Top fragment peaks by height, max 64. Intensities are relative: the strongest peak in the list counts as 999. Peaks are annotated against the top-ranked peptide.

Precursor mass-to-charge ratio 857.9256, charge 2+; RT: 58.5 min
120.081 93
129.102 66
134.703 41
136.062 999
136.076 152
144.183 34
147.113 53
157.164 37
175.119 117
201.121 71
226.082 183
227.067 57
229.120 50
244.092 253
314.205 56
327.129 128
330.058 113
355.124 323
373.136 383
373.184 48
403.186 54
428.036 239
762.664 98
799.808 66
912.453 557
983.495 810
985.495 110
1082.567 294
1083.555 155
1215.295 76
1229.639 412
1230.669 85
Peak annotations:
m/z 175.119: y1
m/z 912.453: y7
m/z 983.495: y8
m/z 1082.567: y9
m/z 1229.639: y10
m/z 244.092: b2
m/z 373.136: b3
m/z 226.082: b2-H2O
m/z 227.067: b2-NH3
m/z 355.124: b3-H2O
m/z 120.081: immonium F
m/z 136.076: immonium Y
First choice: ENEIFVAPNSLYYR
ID confidence: very high
Chemical formula: C79H115N19O24 | Calculated monoisotopic mass: 1713.8362 Da | Cleavages seen: 7 of 13 | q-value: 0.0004 | Order not shown by the fragments: E1-N2, P8-Y13

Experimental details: Protease used: trypsin.